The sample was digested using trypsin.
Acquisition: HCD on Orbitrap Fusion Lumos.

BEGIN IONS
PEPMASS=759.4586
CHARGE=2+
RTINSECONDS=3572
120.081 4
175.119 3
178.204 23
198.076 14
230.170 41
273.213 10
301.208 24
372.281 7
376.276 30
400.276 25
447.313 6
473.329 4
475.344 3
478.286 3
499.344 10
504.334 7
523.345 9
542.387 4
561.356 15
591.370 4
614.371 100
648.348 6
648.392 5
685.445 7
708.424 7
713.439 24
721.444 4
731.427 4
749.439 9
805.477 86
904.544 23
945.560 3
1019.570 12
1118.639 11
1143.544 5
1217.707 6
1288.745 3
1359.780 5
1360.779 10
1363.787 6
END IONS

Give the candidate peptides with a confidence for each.
1) [+229.1629]-AVVDVPFGGAK[+229.1629], firm

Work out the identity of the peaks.
120.081 → Imm-F
230.170 → whole tag
273.213 → a(1)
301.208 → b(1)
372.281 → a(2)
376.276 → y(1)
400.276 → b(2)
447.313 → y(2)
499.344 → b(3)
504.334 → y(3)
561.356 → y(4)
614.371 → b(4)
685.445 → a(5)
708.424 → y(5)
713.439 → b(5)
805.477 → y(6)
904.544 → y(7)
1019.570 → y(8)
1118.639 → y(9)
1217.707 → y(10)

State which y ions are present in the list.
y1, y2, y3, y4, y5, y6, y7, y8, y9 and y10.